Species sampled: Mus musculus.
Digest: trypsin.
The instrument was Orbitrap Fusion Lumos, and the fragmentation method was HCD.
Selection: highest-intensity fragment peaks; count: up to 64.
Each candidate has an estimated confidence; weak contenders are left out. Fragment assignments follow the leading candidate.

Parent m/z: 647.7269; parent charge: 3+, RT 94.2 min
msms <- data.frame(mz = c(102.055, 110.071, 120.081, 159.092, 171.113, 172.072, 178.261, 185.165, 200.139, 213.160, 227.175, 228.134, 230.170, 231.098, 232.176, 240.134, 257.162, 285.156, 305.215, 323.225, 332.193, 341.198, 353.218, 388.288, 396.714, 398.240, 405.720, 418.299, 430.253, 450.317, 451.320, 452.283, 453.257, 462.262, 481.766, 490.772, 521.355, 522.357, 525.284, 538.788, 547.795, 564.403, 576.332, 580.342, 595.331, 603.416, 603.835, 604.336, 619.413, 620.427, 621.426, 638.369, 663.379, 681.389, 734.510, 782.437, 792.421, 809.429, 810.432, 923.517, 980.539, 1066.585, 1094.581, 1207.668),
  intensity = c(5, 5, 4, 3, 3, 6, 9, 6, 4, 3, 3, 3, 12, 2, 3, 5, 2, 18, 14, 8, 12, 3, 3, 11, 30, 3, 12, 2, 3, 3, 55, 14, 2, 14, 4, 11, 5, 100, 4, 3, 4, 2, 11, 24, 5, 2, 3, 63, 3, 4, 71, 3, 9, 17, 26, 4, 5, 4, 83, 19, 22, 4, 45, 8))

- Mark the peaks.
  451.320 -> y1; 522.357 -> y2; 621.426 -> y3; 734.510 -> y4; 452.283 -> b1; 580.342 -> b2; 681.389 -> b3; 810.432 -> b4; 923.517 -> b5; 980.539 -> b6; 1094.581 -> b7; 1207.668 -> b8; 603.416 -> y3-H2O; 663.379 -> b3-H2O; 792.421 -> b4-H2O; 782.437 -> a4; 1066.585 -> a7; 171.113 -> int. LG; 172.072 -> int. GN; 185.165 -> int. LV-CO; 200.139 -> int. NL-CO; 213.160 -> int. LV; 227.175 -> int. LL; 228.134 -> int. NL; 231.098 -> int. TE; 285.156 -> int. LGN; 398.240 -> int. LGNL; 102.055 -> imm E; 120.081 -> imm F; 305.215 -> intact tag

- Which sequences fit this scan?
  (tmtpro)-FQTELGNLLVAK(tmtpro) (confidence 0.99)

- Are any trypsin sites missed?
  Zero missed sites.

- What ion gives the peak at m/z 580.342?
  The ion b2 gives the peak at m/z 580.342; it corresponds to the first 2 residues (FQ), charge 1+.

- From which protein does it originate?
  Guanylate-binding protein 2 (Gbp2, Q9Z0E6), residues 378 to 389.

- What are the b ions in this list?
  b1, b2, b3, b4, b5, b6, b7 and b8.